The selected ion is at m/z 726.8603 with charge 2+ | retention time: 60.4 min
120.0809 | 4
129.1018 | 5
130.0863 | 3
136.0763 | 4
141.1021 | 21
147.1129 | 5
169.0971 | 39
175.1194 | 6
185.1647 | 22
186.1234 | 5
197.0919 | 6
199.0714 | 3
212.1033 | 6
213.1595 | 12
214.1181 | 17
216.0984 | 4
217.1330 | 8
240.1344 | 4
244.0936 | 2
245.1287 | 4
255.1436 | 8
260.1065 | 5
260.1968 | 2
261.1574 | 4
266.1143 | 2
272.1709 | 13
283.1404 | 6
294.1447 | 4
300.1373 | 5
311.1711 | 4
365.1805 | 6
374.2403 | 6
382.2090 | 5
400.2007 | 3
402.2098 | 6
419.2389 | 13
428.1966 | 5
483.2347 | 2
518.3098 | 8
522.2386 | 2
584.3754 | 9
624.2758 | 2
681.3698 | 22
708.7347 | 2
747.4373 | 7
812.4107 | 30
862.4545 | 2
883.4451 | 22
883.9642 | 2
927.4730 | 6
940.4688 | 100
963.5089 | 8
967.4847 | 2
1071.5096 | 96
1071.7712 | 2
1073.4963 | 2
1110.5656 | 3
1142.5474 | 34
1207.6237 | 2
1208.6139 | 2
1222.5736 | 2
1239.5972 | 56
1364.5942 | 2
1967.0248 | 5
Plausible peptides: {"VNPAMGAMYVFPR": 0.99}
Chemical formula: C66H101N17O16S2
Calculated monoisotopic mass: 1451.7054 Da
Bond coverage: 11 of 12
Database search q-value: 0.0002
Protein match: alanine transaminase (409196, A0A7M7GL01)
Taxon: Apis mellifera
Fragment assignments: 120.08 (Imm-F); 136.08 (Imm-Y); 141.10 (int PA-CO); 169.10 (int PA); 175.12 (y1); 186.12 (a2); 197.09 (b2-NH3); 212.10 (int NP); 214.12 (b2); 217.13 (int FP-CO); 245.13 (int FP); 255.14 (y2-NH3); 260.11 (int AMG); 272.17 (y2); 283.14 (int NPA); 294.14 (b3-NH3); 300.14 (int PAM); 311.17 (b3); 365.18 (b4-NH3); 382.21 (b4); 402.21 (y3-NH3); 419.24 (y3); 428.20 (int PAMGA); 518.31 (y4); 624.28 (b7-NH3); 681.37 (y5); 812.41 (y6); 883.45 (y7); 940.47 (y8); 1071.51 (y9); 1142.55 (y10); 1222.57 (y11-NH3); 1239.60 (y11)

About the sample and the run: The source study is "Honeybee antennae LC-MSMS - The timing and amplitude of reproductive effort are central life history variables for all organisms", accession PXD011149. Source species: Apis mellifera. Peptides were generated by digestion with trypsin. Source instrument: Q Exactive.